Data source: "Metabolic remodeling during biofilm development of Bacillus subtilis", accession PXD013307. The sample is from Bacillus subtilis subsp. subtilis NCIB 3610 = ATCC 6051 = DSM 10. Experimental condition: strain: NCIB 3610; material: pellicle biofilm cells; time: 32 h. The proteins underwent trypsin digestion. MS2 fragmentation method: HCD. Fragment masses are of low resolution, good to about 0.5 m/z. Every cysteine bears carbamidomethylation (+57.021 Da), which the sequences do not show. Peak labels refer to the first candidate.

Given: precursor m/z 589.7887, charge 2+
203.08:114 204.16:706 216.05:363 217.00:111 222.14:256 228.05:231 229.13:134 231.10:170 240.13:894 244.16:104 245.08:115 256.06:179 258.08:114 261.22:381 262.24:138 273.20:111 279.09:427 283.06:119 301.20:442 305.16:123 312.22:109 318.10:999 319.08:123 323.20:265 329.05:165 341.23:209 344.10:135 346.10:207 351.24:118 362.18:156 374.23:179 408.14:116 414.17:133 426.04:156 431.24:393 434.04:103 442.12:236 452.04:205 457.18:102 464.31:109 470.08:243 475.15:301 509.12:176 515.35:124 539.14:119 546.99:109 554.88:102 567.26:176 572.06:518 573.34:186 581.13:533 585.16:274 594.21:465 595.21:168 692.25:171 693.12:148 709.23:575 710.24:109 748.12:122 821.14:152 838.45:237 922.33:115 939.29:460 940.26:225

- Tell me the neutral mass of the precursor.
  Mass (neutral) 1177.563 Da, computed as (m/z − 1.00728) × 2.

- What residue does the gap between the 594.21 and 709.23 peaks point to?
  The peaks are 115.02 apart, matching aspartate (D) with residue mass 115.03.

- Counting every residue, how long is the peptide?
  10 residues in total.

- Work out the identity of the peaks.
  204.16 -> y2; 222.14 -> b2-H2O; 240.13 -> b2; 318.10 -> y3; 323.20 -> b3-H2O; 341.23 -> b3; 414.17 -> y4-NH3; 431.24 -> y4; 442.12 -> a4; 452.04 -> b4-H2O; 470.08 -> b4; 567.26 -> b5-H2O; 581.13 -> precursor-H2O++; 585.16 -> b5; 594.21 -> y5; 595.21 -> y5 13C; 709.23 -> y6; 710.24 -> y6 13C; 748.12 -> b6; 838.45 -> y7; 939.29 -> y8; 940.26 -> y8 13C

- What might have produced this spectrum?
  (-17.03)-QKTEDYINGK - 0.99